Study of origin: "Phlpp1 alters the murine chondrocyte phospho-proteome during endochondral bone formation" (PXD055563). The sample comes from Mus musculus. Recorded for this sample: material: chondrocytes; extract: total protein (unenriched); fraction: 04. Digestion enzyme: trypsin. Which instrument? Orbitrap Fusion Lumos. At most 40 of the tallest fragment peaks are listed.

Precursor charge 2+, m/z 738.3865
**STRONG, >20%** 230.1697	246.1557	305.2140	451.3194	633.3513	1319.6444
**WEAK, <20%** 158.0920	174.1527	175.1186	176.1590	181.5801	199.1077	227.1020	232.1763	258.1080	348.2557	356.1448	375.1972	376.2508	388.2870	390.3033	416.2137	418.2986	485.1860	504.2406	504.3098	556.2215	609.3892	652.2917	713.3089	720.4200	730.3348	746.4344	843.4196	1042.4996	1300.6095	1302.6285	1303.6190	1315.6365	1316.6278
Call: [TMTpro]-AQELPEEEAR
Estimated probability: 99%
Modified residues: a TMTpro tag on the N-terminus
Elemental formula: C56[13C]7H103N15[15N]2O23
Error: -0.3 ppm
Explained intensity: 41%
Bond coverage: 8 of 9
Observed mass: 1474.758 Da
Residues the ladder does not order: P5-E6
Fragment assignments: 158.0920 [y1-NH3], 175.1186 [y1], 246.1557 [y2], 305.2140 [cleaved tag], 348.2557 [a1], 356.1448 [int PEE], 375.1972 [y3], 376.2508 [b1], 485.1860 [int PEEE], 504.2406 [y4], 504.3098 [b2], 556.2215 [int PEEEA], 633.3513 [b3], 713.3089 [y6-NH3], 730.3348 [y6], 746.4344 [b4], 843.4196 [y7]